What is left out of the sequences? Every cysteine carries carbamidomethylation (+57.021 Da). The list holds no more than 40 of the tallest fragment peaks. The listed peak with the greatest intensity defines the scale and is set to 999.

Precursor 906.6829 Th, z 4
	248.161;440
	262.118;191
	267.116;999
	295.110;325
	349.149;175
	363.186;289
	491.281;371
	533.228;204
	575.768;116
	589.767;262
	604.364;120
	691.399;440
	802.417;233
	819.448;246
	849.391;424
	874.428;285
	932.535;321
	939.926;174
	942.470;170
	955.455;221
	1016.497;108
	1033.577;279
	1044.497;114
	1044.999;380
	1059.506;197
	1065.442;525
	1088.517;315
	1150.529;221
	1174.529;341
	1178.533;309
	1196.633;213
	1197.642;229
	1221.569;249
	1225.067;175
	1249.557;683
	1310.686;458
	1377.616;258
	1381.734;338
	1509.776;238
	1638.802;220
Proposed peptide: MYEQQRDNLAQQSFNMEQANYTIQSLKDTK picked at isotope +1
Confidence in the match: fairly confident, 85%
Other possibilities: something unlisted [doubtful, 15%]
Modifications: none | Theoretical neutral mass: 3621.6828 Da | Intensity explained: 78% | Bonds covered: 20 of 29
Annotated peaks:
	248.161;440 "y2"
	262.118;191 "int(FN)"
	267.116;999 "a2"
	295.110;325 "b2"
	349.149;175 "int(SFN)"
	363.186;289 "y3"
	491.281;371 "y4"
	533.228;204 "b8^2+"
	575.768;116 "unassigned"
	589.767;262 "b9^2+"
	604.364;120 "y5"
	691.399;440 "y6"
	802.417;233 "y7-NH3"
	819.448;246 "y7"
	849.391;424 "unassigned"
	874.428;285 "unassigned"
	932.535;321 "y8"
	939.926;174 "unassigned"
	942.470;170 "y16^2+"
	955.455;221 "unassigned"
	1016.497;108 "unassigned"
	1033.577;279 "y9"
	1044.497;114 "unassigned"
	1044.999;380 "unassigned"
	1059.506;197 "y18^2+"
	1065.442;525 "b8"
	1088.517;315 "unassigned"
	1150.529;221 "a9"
	1174.529;341 "unassigned"
	1178.533;309 "b9"
	1196.633;213 "y10"
	1197.642;229 "y10 isotope"
	1221.569;249 "a10"
	1225.067;175 "unassigned"
	1249.557;683 "b10"
	1310.686;458 "y11"
	1377.616;258 "b11"
	1381.734;338 "y12"
	1509.776;238 "y13"
	1638.802;220 "y14"

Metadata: The biological material was derived from Homo sapiens. Recorded for this sample: clinical group: rheumatoid arthritis; material: CD14+ monocytes; method: LC-MS/MS Q Exactive. Protein cleavage by trypsin. Ion dissociation was performed by HCD.